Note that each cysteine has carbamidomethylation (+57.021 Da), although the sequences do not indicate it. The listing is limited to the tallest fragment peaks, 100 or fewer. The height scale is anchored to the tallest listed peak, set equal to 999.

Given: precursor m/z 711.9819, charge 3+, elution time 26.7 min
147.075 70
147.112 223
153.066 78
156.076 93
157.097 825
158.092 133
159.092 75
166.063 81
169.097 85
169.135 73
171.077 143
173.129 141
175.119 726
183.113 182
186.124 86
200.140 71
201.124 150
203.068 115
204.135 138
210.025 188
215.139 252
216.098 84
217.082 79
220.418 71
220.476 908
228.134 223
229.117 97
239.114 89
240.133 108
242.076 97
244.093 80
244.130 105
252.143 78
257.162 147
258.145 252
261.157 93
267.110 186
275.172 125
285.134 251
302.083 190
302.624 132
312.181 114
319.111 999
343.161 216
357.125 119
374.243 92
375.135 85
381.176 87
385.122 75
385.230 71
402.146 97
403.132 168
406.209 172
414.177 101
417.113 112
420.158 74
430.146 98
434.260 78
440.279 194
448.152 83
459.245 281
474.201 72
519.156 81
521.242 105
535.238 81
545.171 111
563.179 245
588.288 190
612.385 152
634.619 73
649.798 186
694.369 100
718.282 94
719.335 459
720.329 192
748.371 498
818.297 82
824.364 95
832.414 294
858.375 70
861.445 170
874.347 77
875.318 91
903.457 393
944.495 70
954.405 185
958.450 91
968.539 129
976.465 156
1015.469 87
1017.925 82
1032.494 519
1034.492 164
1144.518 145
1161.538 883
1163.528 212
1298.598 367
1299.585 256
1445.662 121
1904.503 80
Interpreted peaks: {"157.097": "b2", "158.092": "y1-NH3", "175.119": "y1", "200.140": "a3", "216.098": "internal AGS", "228.134": "b3", "312.181": "y2", "414.177": "internal FHE", "459.245": "y3", "521.242": "internal IMEF", "588.288": "y4", "649.798": "y10²⁺", "719.335": "y5", "824.364": "y13²⁺", "832.414": "y6", "903.457": "y7", "1015.469": "y8-NH3", "1017.925": "y18²⁺", "1032.494": "y8", "1144.518": "y9-NH3", "1161.538": "y9", "1298.598": "y10", "1445.662": "y11"}
Hits:
1. VGAGSDSDFHEEAIMEFHR	0.99
PTMs: none
Calculated monoisotopic mass: 2132.9222 Da
Explained intensity: 36%
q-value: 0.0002
Precursor neutral mass: 2132.924 Da
Order not shown by the fragments: G4-D6, S7-D8

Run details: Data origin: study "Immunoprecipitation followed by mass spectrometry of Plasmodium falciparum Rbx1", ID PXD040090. Source species: Plasmodium falciparum 3D7. The sample: genotype: episomal PfRbx1-myc expression; treatment: Myc-Trap immunoprecipitation; extract: anti-Myc immunoprecipitate eluate. Protease: trypsin. The instrument in this experiment was Q Exactive HF; ions were fragmented by HCD.